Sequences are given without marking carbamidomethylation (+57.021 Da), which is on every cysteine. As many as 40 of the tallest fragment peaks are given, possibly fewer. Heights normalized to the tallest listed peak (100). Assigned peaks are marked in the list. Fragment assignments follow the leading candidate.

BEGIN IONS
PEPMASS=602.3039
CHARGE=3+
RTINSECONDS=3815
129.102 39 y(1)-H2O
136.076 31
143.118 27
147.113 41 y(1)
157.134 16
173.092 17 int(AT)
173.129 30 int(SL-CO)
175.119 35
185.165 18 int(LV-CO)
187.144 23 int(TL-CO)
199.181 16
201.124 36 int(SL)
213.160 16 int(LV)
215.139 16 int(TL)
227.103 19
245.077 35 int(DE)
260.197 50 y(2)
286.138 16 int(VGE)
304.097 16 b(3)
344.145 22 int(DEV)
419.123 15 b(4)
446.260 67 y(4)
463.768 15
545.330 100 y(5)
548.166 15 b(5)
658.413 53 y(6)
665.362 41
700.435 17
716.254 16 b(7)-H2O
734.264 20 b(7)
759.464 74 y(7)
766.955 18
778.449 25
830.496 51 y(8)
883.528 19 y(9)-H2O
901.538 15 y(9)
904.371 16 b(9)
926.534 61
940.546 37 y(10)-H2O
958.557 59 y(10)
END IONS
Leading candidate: DGMDEVSLGAATLVGELK, near certain
Theoretical neutral mass: 1803.8924 Da
Error: -1.4 ppm
Bond coverage: 13 of 17
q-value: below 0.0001
Protein's organism: Cupriavidus necator
Order not shown by the fragments: D1-M3, V6-S7, G15-E16

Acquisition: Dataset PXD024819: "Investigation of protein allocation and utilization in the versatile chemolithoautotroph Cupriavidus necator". The analysed material came from Cupriavidus necator H16. Proteins were digested with trypsin. Run on Q Exactive HF, fragmented with HCD.